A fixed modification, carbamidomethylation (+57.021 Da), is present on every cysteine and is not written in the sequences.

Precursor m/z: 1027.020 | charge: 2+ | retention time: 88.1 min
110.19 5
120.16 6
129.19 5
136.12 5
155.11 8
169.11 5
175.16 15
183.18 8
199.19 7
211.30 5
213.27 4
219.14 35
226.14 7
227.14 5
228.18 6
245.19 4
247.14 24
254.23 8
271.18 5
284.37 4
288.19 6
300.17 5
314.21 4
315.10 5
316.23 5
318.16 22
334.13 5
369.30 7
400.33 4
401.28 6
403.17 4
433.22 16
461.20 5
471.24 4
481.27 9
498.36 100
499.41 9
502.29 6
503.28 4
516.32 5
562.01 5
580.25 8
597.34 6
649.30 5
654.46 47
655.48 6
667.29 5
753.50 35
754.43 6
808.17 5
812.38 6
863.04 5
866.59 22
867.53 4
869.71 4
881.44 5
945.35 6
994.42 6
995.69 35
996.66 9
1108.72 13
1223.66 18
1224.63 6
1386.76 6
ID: M[Oxidation]VADM[Oxidation]SYDIEIVGVPIIR (confidence 0.99)
Modifications: oxidation on M1 and oxidation on M5
Elemental formula: C90H149N21O29S2
Intensity explained: 74%
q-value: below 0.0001
Neutral mass: 2052.025 Da
Stretches of unproven order: M1-V2
Fragment assignments:
110.19 5 unknown
120.16 6 a(1)
129.19 5 unknown
136.12 5 immonium Y
155.11 8 unknown
169.11 5 unknown
175.16 15 y(1)
183.18 8 unknown
199.19 7 unknown
211.30 5 unknown
213.27 4 unknown
219.14 35 a(2)
226.14 7 unknown
227.14 5 unknown
228.18 6 unknown
245.19 4 unknown
247.14 24 b(2)
254.23 8 unknown
271.18 5 y(2)-NH3
284.37 4 unknown
288.19 6 y(2)
300.17 5 b(3)-H2O
314.21 4 unknown
315.10 5 unknown
316.23 5 unknown
318.16 22 b(3)
334.13 5 unknown
369.30 7 unknown
400.33 4 unknown
401.28 6 y(3)
403.17 4 unknown
433.22 16 b(4)
461.20 5 unknown
471.24 4 unknown
481.27 9 y(4)-NH3
498.36 100 y(4)
499.41 9 y(4) 13C
502.29 6 unknown
503.28 4 unknown
516.32 5 unknown
562.01 5 unknown
580.25 8 b(5)
597.34 6 y(5)
649.30 5 b(6)-H2O
654.46 47 y(6)
655.48 6 y(6) 13C
667.29 5 b(6)
753.50 35 y(7)
754.43 6 y(7) 13C
808.17 5 unknown
812.38 6 b(7)-H2O
863.04 5 unknown
866.59 22 y(8)
867.53 4 y(8) 13C
869.71 4 unknown
881.44 5 unknown
945.35 6 b(8)
994.42 6 unknown
995.69 35 y(9)
996.66 9 y(9) 13C
1108.72 13 y(10)
1223.66 18 y(11)
1224.63 6 y(11) 13C
1386.76 6 y(12)

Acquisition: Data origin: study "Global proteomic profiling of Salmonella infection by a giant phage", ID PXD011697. Experimental condition: organism: Salmonella enterica serovar Typhimurium; material: cells; medium: M9CA medium with glucose. Enzymatic digestion was performed using trypsin. Data acquired on Orbitrap Fusion Lumos. Expect fragment mass errors of up to 0.5 m/z.